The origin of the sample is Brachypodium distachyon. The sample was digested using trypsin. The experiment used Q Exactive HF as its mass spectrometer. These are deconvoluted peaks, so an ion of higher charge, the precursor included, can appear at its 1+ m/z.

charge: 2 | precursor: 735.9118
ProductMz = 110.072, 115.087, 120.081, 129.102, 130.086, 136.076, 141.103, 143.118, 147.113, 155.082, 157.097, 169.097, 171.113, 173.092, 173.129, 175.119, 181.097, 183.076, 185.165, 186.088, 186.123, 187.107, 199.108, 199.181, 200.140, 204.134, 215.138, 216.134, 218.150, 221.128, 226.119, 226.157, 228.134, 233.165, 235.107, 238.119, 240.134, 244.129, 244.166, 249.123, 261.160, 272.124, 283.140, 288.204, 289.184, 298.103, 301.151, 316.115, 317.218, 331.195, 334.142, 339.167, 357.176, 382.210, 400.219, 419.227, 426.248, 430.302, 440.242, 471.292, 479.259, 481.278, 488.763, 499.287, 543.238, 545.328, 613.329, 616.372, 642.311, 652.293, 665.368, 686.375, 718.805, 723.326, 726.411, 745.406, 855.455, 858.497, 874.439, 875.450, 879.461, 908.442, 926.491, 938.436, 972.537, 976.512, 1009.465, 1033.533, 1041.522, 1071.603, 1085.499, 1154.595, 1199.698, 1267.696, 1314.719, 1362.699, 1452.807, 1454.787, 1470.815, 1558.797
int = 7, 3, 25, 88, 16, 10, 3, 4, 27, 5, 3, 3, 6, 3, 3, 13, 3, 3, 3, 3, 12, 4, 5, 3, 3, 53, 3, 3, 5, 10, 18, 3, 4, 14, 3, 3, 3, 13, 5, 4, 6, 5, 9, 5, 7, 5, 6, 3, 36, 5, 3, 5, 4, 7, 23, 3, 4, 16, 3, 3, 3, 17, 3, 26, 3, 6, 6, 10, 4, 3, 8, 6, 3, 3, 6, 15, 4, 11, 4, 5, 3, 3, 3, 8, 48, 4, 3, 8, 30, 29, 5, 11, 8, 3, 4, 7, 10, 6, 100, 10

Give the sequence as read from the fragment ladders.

Precursor at m/z 735.9118 and 2+, hence neutral mass 1469.809 Da.

y series, read from the C-terminus, beginning at water plus a proton (19.018):
y1 147.113: +128.095 = K
y2 204.134: +57.021 = G
y3 317.218: +113.084 = L/I
y4 430.302: +113.084 = L/I
y5 545.328: +115.026 = D
y6 616.372: +71.044 = A
y7 745.406: +129.034 = E
y8 858.497: +113.091 = L/I
y9 972.537: +114.040 = N
y10 1071.603: +99.066 = V
y11 1199.698: +128.095 = K
y12 1314.719: +115.021 = D
What remains between the final y ion and the whole peptide (MH+)? 156.10 = a gap that could be R, or G + V

Start at 1.007 (a proton) and follow the b series from the N-terminus:
b? 157.097: +156.090 = a gap that could be R, or G + V
b? 272.124: +115.027 = D
b? 400.219: +128.095 = K
b? 499.287: +99.068 = V
b? 613.329: +114.042 = N
b? 726.411: +113.082 = L/I
b? 855.455: +129.044 = E
b? 926.491: +71.036 = A
b? 1041.522: +115.031 = D
b? 1154.595: +113.073 = L/I
b? 1267.696: +113.101 = L/I
End of the b ladder to MH+ - H2O: 185.11 = a gap that could be G + K

These steps get as far as [gap 156.090]DKVNLEADLLGK, leaving the gaps open. I and L are not distinguished.

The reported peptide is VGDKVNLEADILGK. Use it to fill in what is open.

156.090 = VG (calculated 156.090)
Its calculated mass is 1469.809 Da, and the precursor gives 1469.809.

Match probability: 99%
Labelled peaks: 147.113 = y1 +K; 204.134 = y2 +G; 317.218 = y3 +L; 430.302 = y4 +I; 545.328 = y5 +D; 616.372 = y6 +A; 745.406 = y7 +E; 858.497 = y8 +L; 972.537 = y9 +N; 1071.603 = y10 +V; 1199.698 = y11 +K; 1314.719 = y12 +D; 686.375 = y13++ +G; 157.097 = b2 +VG; 272.124 = b3 +D; 400.219 = b4 +K; 499.287 = b5 +V; 613.329 = b6 +N; 726.411 = b7 +L; 855.455 = b8 +E; 926.491 = b9 +A; 1041.522 = b10 +D; 1154.595 = b11 +I; 1267.696 = b12 +L; 130.086 = y1-NH3; 186.123 = y2-H2O; 187.107 = y2-NH3; 382.210 = b4-H2O; 481.278 = b5-H2O; 419.227 = b8-H2O++; 129.102 = a2; 244.129 = a3; 471.292 = a5; 1470.815 = prec; 143.118 = int. LG-CO; 171.113 = int. LG; 200.140 = int. NL-CO; 228.134 = int. NL; 298.103 = int. EAD-H2O; 301.151 = int. GDK; 316.115 = int. EAD; 339.167 = int. NLE-H2O; 357.176 = int. NLE